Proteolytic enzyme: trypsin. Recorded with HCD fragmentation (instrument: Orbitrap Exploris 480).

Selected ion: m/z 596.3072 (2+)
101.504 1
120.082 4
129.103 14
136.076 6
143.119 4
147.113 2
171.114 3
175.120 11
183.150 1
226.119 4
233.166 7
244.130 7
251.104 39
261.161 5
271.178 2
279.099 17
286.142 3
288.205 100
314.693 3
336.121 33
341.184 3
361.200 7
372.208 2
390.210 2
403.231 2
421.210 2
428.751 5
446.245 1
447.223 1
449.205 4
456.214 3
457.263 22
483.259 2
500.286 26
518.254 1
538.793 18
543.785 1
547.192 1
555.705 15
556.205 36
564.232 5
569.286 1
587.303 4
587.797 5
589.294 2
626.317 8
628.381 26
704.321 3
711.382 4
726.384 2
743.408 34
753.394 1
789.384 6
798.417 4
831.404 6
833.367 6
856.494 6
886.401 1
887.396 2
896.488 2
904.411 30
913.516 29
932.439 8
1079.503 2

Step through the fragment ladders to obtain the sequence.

The precursor appears at m/z 596.3072 with charge 2+; its neutral mass is 1190.600 Da.

For the y series, read from the C-terminus and start from water plus a proton (19.018):
y1 175.120: +156.102 = R
y2 288.205: +113.085 = L/I
y3 403.231: +115.026 = D
y4 500.286: +97.055 = P
y5 628.381: +128.095 = K
y6 743.408: +115.027 = D
y7 856.494: +113.086 = L/I
y8 913.516: +57.022 = G
What is left from the last y ion to MH+: 278.09 = a gap consistent with D + Y, or F + M, or M + M(+15.99)

b ions in order from the N-terminus, measured from a proton (1.007):
b2 279.099: +278.092 = a gap consistent with D + Y, or F + M, or M + M(+15.99)
b3 336.121: +57.022 = G
b4 449.205: +113.084 = L/I
b5 564.232: +115.027 = D
b7 789.384: +225.152 = a gap consistent with K + P
b8 904.411: +115.027 = D
From the end of the b ladder to the whole peptide (MH+, less water): 269.19 = a gap consistent with L/I + R

That gives <278.092>GLDKPDLR; these steps do not settle the rest. Read L as L or I.

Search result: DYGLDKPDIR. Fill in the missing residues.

The gap of 278.092 is DY, calculated 278.090.
Peptide mass: 1190.593 Da (calculated).

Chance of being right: 99%
Peaks accounted for:
175.120 → y(1)
288.205 → y(2)
403.231 → y(3)
500.286 → y(4)
628.381 → y(5)
314.693 → y(5)^2
743.408 → y(6)
372.208 → y(6)^2
856.494 → y(7)
428.751 → y(7)^2
913.516 → y(8)
457.263 → y(8)^2
538.793 → y(9)^2
279.099 → b(2)
336.121 → b(3)
449.205 → b(4)
564.232 → b(5)
789.384 → b(7)
904.411 → b(8)
271.178 → y(2)-17
483.259 → y(4)-17
726.384 → y(6)-17
896.488 → y(8)-17
886.401 → b(8)-18
251.104 → a(2)
421.210 → a(4)
587.303 → precursor-18^2
587.797 → precursor-17^2
143.119 → int(GL-28)
171.114 → int(GL)
244.130 → int(DK)
286.142 → int(GLD)
341.184 → int(DKP)
456.214 → int(DKPD)
136.076 → imm Y